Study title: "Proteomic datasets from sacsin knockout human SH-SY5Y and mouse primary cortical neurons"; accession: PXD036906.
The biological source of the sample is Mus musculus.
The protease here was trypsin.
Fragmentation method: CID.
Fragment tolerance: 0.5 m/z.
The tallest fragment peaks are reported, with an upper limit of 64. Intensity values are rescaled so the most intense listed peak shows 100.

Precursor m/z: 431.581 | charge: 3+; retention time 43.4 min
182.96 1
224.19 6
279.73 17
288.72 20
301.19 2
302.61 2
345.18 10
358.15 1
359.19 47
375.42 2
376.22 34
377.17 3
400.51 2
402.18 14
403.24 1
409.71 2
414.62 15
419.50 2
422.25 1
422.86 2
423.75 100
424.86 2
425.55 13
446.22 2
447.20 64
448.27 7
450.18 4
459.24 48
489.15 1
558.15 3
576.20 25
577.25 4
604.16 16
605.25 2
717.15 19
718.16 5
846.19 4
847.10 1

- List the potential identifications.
  (+229.16)-GC(+57.02)EIDLK(+229.16) (confidence 90%)

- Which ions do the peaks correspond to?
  [(376.22, "y1"), (604.16, "y3"), (302.61, "y3^2+"), (717.15, "y4"), (359.19, "y4^2+"), (846.19, "y5"), (423.75, "y5^2+"), (447.20, "b2"), (576.20, "b3"), (288.72, "b3^2+"), (345.18, "b4^2+"), (459.24, "b6^2+"), (414.62, "y5-H2O^2+"), (558.15, "b3-H2O"), (450.18, "b6-H2O^2+"), (425.55, "p-H2O^3+"), (377.17, "y1 isotope"), (448.27, "b2 isotope"), (577.25, "b3 isotope"), (605.25, "y3 isotope"), (718.16, "y4 isotope"), (847.10, "y5 isotope")]

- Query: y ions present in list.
  y1, y3, y4 and y5.

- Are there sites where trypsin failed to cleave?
  None present.

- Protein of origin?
  Rho guanine nucleotide exchange factor 40 (Arhgef40, Q3UPH7), residues 1259 to 1265.

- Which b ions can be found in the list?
  b2, b3, b4 and b6.